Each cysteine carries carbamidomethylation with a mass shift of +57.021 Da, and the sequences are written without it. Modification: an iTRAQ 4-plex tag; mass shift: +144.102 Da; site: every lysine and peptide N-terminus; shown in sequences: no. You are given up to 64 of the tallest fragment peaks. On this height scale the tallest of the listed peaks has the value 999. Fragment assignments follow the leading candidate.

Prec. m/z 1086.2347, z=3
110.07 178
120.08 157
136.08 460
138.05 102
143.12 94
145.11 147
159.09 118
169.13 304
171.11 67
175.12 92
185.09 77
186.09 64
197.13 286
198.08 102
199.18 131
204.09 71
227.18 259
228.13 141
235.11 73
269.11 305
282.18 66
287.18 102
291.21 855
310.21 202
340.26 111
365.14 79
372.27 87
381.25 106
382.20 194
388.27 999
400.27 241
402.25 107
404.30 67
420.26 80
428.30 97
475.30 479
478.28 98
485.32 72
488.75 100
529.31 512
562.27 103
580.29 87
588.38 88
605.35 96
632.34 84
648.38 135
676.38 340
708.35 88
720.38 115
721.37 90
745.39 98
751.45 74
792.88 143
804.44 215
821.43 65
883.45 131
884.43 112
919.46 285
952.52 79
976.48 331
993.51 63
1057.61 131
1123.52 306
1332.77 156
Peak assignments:
| m/z | ion |
|---|---|
| 291.21 | y1 |
| 388.27 | y2 |
| 475.30 | y3 |
| 588.38 | y4 |
| 751.45 | y5 |
| 952.52 | y7 |
| 1332.77 | y11 |
| 287.18 | b2 |
| 400.27 | b3 |
| 529.31 | b4 |
| 676.38 | b5 |
| 804.44 | b6 |
| 919.46 | b7 |
| 976.48 | b8 |
| 1123.52 | b9 |
| 372.27 | a3 |
| 648.38 | a5 |
| 143.12 | internal LG-CO |
| 169.13 | internal PV-CO |
| 171.11 | internal LG |
| 185.09 | internal SP |
| 186.09 | internal AN |
| 197.13 | internal PV |
| 228.13 | internal NL |
| 235.11 | internal YA |
| 310.21 | internal IPV |
| 365.14 | internal SNY |
| 381.25 | internal IGIP |
| 120.08 | F immonium |
| 136.08 | Y immonium |
| 145.11 | cleaved tag |
Best match: AALEFQDGM[+15.9949]YANLGIGIPVLASNYISPK, strong, 90%
Modifications: oxidation on M9
Formula: C143[13C]6H234N34[15N]2O43S
Precursor error: -8.3 ppm
Bonds covered: 15 of 27
Order not shown by the fragments: A1-A2, Y10-I17, P18-A21, S22-N23

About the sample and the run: The sample is from Mus musculus. Experimental condition: material: sperm; itraq mix: Cmtm4 knockout and wild type. Digestion: trypsin. Spectra from Q Exactive.